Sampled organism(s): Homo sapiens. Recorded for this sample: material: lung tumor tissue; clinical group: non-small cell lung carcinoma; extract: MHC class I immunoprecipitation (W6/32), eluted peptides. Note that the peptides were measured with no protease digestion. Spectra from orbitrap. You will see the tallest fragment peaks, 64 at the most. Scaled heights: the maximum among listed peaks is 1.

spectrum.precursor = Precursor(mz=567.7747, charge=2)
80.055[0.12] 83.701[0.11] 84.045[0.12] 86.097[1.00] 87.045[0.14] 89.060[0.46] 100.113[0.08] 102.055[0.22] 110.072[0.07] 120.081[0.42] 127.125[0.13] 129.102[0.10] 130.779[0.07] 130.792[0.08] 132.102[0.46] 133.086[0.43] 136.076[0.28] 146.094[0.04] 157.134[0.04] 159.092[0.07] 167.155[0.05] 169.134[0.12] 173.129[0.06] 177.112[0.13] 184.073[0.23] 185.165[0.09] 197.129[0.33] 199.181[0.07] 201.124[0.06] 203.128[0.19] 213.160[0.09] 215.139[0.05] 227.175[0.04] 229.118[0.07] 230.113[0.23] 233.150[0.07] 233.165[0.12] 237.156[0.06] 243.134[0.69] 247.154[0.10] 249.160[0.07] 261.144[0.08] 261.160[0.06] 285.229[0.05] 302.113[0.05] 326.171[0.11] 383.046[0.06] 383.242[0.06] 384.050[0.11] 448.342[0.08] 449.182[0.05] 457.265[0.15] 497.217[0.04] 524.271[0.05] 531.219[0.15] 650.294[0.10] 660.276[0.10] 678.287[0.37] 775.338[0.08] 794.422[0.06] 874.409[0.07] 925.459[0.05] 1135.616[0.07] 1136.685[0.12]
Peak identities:
m/z 132.102: y(1) +L
m/z 261.144: y(2) +E
m/z 457.265: y(4) +PV
m/z 230.113: b(2) +TQ
m/z 531.219: b(4) +WD
m/z 678.287: b(5) +F
m/z 775.338: b(6) +P
m/z 874.409: b(7) +V
m/z 243.134: y(2)-H2O
m/z 660.276: b(5)-H2O
m/z 650.294: a(5)
m/z 169.134: int PV-CO
m/z 197.129: int PV
m/z 201.124: int VE-CO
m/z 229.118: int VE
m/z 302.113: int WD
m/z 326.171: int PVE
m/z 449.182: int WDF
m/z 84.045: imm E-H2O
m/z 86.097: imm L/I
m/z 102.055: imm E
m/z 120.081: imm F
m/z 159.092: imm W
Candidate: TQWDFPVEL
How sure: 0.99
Modified residues: none | Calculated monoisotopic mass: 1133.5393 Da | Mass error: -3.9 ppm | Intensity explained: 54% | Cleavages seen: 6 of 8 | Protein's organism: Homo sapiens